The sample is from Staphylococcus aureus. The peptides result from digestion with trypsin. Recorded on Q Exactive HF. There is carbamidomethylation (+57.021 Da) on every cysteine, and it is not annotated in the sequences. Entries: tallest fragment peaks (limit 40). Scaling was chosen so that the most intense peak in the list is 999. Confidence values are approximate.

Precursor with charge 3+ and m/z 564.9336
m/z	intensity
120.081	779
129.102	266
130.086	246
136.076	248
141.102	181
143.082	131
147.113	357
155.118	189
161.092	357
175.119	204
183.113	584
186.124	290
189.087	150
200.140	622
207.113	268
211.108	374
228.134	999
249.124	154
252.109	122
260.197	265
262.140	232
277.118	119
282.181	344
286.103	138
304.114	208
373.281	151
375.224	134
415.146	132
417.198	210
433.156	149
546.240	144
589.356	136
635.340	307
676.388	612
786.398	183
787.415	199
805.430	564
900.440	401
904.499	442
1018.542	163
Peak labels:
ion	m/z
immonium F	120.081
y1-H2O	129.102
y1-NH3	130.086
immonium Y	136.076
y1	147.113
a2	161.092
b2	189.087
y2	262.140
y3	375.224
y5	635.340
Assignment: TSFENVEHNPYLDK
Estimated probability: 0.90
PTMs: none
Calculated mass: 1691.7791 Da
Explained intensity: 26%
Bond coverage: 5 of 13
Order not shown by the fragments: T1-S2, F3-N9, P10-Y11